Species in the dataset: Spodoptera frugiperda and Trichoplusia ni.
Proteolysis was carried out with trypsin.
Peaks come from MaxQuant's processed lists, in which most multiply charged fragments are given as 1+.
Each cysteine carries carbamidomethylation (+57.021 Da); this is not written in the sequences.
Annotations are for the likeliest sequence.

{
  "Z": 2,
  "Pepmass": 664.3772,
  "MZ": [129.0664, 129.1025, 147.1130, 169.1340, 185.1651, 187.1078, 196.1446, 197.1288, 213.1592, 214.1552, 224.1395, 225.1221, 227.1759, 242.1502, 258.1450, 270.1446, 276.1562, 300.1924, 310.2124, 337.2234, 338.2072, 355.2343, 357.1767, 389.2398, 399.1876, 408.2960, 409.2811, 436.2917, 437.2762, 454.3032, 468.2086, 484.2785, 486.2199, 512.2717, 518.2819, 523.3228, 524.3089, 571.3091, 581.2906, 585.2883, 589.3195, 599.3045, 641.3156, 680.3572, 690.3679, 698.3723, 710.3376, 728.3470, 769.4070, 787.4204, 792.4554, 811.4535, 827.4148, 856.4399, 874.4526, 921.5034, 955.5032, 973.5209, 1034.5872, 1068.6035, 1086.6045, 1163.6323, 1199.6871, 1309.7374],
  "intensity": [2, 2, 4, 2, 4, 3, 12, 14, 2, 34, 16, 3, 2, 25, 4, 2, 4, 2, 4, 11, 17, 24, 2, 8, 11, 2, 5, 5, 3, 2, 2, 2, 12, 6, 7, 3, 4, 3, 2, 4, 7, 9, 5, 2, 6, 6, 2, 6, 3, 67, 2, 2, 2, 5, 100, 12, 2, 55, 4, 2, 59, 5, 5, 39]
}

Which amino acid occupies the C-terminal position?
K (lysine).

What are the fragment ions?
  147.11 y1
  276.16 y2
  389.24 y3
  518.28 y4
  589.32 y5
  690.37 y6
  787.42 y7
  874.45 y8
  973.52 y9
  1086.60 y10
  1199.69 y11
  242.15 b2
  355.23 b3
  454.30 b4
  129.10 y1-H2O
  258.15 y2-H2O
  571.31 y5-H2O
  769.41 y7-H2O
  856.44 y8-H2O
  955.50 y9-H2O
  1068.60 y10-H2O
  224.14 b2-H2O
  225.12 b2-NH3
  337.22 b3-H2O
  338.21 b3-NH3
  436.29 b4-H2O
  437.28 b4-NH3
  523.32 b5-H2O
  524.31 b5-NH3
  792.46 b8-H2O
  921.50 b9-H2O
  1034.59 b10-H2O
  1163.63 b11-H2O
  214.16 a2
  185.17 int LV-CO
  187.11 int VS
  213.16 int LV
  227.18 int LL
  270.14 int PTA
  300.19 int LVS
  357.18 int SPTA
  399.19 int PTAE
  512.27 int PTAEI
  641.32 int PTAEIE

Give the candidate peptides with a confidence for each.
QLLVSPTAEIEK 99%

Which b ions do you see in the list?
b2, b3 and b4.

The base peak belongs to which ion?
Ion: y8. m/z: 874.4526. Corresponds to the last 8 residues (SPTAEIEK), charge 1+.

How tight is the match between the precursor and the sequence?
With a calculated m/z of 664.3770, the error comes to +0.3 ppm.

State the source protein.
Adipocyte plasma membrane-associated protein-like (LOC113504763, A0A7E5WQS1, Trichoplusia ni), residues 158 to 169 (shared; other genes: 2).